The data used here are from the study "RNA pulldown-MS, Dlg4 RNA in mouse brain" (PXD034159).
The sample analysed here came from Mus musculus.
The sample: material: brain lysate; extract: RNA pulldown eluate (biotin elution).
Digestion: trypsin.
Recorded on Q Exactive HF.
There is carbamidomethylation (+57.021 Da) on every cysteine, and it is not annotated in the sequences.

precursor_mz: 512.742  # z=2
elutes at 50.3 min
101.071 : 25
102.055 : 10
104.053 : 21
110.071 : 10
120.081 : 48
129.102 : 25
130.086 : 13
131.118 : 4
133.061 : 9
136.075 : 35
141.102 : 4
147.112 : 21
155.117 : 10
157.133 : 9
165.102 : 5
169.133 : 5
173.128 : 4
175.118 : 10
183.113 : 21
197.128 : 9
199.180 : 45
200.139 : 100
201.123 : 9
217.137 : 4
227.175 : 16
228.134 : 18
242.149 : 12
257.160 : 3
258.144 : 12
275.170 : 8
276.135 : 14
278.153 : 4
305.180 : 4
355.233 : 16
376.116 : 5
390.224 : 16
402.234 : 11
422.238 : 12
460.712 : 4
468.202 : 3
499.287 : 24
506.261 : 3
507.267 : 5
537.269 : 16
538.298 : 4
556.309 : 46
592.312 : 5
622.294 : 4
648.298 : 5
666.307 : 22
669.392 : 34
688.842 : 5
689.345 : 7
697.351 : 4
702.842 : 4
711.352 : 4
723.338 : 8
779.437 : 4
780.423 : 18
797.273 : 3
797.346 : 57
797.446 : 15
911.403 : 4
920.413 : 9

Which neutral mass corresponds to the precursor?
The m/z less the proton mass (1.00728), all multiplied by 2, is 1023.469 Da.

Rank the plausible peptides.
NLMEDFQK (99%)

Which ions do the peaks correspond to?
{"a2": 200.14, "y6": 797.35, "immonium F": 120.08, "immonium Q": 101.07, "y1-H2O": 129.10, "y5": 666.31, "y1": 147.11, "immonium M": 104.05, "b2": 228.13, "y4": 537.27, "y1-NH3": 130.09, "y2-NH3": 258.14, "y3": 422.24, "immonium E": 102.06, "y2": 275.17, "y5-H2O": 648.30, "int. MED": 376.12, "y2-H2O": 257.16}